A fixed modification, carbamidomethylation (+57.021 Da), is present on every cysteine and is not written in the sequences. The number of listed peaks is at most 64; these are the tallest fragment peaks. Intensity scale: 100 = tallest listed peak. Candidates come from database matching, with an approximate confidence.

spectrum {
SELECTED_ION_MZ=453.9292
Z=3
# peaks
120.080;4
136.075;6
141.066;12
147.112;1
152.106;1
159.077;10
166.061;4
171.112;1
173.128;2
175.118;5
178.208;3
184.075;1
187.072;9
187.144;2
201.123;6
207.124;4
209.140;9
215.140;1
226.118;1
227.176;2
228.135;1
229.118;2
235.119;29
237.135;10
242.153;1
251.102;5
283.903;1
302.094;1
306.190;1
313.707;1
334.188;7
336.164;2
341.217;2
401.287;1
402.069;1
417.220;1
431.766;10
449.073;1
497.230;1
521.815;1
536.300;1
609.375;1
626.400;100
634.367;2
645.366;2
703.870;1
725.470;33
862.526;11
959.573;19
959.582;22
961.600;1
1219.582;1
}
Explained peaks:
ion	m/z
a2	159.077
y1	175.118
b2	187.072
int LT-CO	187.144
int DL-CO	201.123
int PH-CO	207.124
int HV-CO	209.140
int LT	215.140
int PQ	226.118
int LI	227.176
int DL	229.118
int PH	235.119
int HV	237.135
int QL	242.153
y5^2+	313.707
int PHV	334.188
y3	401.287
y7^2+	431.766
y9-H2O^2+	521.815
y5-NH3	609.375
y5	626.400
y6	725.470
y7	862.526
y8	959.582
Best candidate: ADLTPHVPQLIR, probability 0.99
Modified residues: none
Backbone bonds with an ion: 7 of 11
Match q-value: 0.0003
Protein: EIF-2-alpha kinase activator GCN1 (LOC113504678, A0A7E5WRW0)
Protein positions: 2254-2265
Observed mass: 1358.766 Da
Order not shown by the fragments: A1-D2, L3-T4, P8-Q9

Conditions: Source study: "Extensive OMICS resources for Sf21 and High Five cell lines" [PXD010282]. Organisms in this study: Spodoptera frugiperda and Trichoplusia ni. The sample: strain: High Five; material: cells; extract: tryptic peptides, high pH reversed-phase prefractionated; method: MaxQuant Andromeda peak list, HCD FTMS. The protein sample was treated with trypsin for digestion. Where isotope peaks gave a fragment's charge, it was converted to its singly charged m/z.